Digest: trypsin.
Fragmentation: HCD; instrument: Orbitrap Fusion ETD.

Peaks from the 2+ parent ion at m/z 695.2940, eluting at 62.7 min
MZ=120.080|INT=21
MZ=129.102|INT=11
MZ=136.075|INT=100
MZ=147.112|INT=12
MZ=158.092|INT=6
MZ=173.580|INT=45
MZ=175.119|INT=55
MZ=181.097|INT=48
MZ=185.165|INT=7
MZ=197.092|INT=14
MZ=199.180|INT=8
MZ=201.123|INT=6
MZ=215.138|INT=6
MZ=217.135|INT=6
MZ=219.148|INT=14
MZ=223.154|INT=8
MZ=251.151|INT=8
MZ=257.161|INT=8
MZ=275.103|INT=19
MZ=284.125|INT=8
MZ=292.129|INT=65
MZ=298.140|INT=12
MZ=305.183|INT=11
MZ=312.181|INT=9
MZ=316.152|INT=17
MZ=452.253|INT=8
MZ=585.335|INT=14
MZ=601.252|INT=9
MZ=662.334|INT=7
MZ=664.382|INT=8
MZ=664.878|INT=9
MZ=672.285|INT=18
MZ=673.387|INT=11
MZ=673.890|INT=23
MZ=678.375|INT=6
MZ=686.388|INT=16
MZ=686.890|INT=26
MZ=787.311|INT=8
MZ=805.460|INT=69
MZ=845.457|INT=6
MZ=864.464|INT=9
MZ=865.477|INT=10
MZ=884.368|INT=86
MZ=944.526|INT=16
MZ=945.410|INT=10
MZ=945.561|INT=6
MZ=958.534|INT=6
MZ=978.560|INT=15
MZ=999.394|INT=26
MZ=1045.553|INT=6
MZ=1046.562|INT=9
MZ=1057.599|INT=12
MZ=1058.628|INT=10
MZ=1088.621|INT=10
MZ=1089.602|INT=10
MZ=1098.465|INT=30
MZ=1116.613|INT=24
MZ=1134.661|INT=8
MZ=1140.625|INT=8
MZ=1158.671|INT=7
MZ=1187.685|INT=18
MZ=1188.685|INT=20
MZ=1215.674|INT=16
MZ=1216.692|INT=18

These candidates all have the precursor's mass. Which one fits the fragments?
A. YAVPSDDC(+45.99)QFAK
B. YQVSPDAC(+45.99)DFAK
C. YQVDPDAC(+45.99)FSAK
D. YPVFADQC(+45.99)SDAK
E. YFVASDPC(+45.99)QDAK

Answer: C

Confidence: 0.99
Peak identities:
imm Y	136.08
y8	884.37
b2	292.13
y10	1098.47
y9	999.39
imm F	120.08
b2-NH3	275.10
y6	672.29
y1	147.11
y1-H2O	129.10
y3	305.18
y5	601.25
y4	452.25
int PDA	284.13
y7	787.31
y2-NH3	201.12